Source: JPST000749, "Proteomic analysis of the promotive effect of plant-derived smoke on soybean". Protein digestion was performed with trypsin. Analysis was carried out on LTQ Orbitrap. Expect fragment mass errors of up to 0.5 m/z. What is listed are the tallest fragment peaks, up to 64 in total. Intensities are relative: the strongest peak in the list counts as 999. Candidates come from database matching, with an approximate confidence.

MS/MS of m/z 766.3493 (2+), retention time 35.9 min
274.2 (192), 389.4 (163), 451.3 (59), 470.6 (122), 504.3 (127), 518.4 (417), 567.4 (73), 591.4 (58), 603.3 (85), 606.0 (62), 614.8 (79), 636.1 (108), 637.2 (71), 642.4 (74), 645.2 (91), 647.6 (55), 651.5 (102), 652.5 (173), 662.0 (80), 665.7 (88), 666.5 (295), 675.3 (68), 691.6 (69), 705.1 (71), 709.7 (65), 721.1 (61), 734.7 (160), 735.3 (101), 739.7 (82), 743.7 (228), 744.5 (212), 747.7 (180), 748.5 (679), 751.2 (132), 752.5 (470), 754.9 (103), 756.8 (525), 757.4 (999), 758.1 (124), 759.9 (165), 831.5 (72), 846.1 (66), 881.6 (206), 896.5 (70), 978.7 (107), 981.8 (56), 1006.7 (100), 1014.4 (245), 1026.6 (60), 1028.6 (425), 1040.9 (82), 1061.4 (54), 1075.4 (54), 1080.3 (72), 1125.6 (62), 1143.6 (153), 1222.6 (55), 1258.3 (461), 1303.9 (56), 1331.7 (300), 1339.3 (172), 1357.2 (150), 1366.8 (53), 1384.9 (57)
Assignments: 274.2 y2 | 389.4 y3 | 518.4 y4 | 752.5 y6 | 881.6 y7 | 1028.6 y8 | 1331.7 y11 | 666.5 y11^2 | 504.3 b5 | 651.5 b6 | 1014.4 b9 | 1143.6 b10 | 647.6 y5-H2O | 735.3 y6-NH3 | 1125.6 b10-H2O | 757.4 precursor-H2O^2
ID: VTSSEFESFEDVR, 99%
PTMs: none
Molecular formula: C66H98N16O26
Share of listed intensity explained: 42%
Cleavages seen: 7 of 12
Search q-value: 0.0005
Residues the ladder does not order: V1-T2, S3-E5, S8-F9, V12-R13